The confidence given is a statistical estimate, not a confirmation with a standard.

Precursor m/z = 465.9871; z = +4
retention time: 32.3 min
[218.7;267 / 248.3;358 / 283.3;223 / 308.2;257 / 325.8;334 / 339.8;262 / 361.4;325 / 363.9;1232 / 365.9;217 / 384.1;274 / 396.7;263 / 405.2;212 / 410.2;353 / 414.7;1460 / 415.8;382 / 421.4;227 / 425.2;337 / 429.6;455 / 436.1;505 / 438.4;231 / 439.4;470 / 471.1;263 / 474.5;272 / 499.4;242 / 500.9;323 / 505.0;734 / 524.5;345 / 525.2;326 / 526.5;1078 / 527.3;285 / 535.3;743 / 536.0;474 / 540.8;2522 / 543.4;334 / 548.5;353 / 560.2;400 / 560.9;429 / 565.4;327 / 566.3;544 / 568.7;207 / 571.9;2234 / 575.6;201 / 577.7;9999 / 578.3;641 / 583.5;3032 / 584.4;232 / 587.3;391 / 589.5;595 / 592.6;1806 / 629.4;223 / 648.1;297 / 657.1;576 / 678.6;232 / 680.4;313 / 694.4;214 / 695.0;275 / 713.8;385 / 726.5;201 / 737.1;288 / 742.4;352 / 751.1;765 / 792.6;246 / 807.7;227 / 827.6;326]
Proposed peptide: (cam)-LQHLENELTHDIITK, toss-up / LQH(cam)LENELTHDIITK, long shot
The site of the modification is ambiguous.
From protein: Alpha-1-antitrypsin (SERPINA1, P01009) | Taxon: Homo sapiens | Neutral mass: 1859.919 Da
Explained peaks (best match): 248.3: y2, 361.4: y3, 363.9: y6^2, 414.7: y7^2, 474.5: y4, 526.5: y9-18^2, 583.5: y10-18^2, 589.5: y5, 592.6: y10^2, 678.6: b5, 726.5: y6, 792.6: b6, 827.6: y7

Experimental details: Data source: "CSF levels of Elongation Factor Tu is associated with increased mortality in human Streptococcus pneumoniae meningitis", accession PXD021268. Species sampled: Homo sapiens. The sample: material: cerebrospinal fluid; clinical group: pneumococcal meningitis; time: hospital admission, before antibiotics. For digestion, trypsin was used. MS instrument: LTQ Orbitrap | fragmentation: CID. Low-resolution MS/MS; allow 0.5 m/z on fragment masses.